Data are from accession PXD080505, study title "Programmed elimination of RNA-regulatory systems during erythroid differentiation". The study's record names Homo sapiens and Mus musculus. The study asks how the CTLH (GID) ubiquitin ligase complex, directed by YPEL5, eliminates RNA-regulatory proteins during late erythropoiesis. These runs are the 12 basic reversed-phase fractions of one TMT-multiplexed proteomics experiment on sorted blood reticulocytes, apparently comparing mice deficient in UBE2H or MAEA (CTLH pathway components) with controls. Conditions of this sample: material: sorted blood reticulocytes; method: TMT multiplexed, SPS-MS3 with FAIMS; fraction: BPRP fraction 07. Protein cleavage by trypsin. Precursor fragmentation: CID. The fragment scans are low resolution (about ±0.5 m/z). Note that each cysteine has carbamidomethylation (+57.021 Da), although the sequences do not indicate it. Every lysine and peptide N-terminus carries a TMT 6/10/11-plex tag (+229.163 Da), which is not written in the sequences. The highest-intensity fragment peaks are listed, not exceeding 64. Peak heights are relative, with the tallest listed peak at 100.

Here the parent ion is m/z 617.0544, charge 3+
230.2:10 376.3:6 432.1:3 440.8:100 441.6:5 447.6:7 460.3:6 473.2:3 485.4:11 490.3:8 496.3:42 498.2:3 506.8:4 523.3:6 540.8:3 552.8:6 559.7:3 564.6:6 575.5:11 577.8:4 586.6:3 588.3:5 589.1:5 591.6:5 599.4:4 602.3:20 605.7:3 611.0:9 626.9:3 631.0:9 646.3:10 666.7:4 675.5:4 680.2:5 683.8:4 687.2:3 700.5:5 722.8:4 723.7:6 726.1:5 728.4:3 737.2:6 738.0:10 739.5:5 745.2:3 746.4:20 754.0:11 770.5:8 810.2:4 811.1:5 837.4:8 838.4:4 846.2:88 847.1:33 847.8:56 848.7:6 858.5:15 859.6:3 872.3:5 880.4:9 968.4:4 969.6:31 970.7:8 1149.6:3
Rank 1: unknown
Precursor neutral mass: 1848.141 Da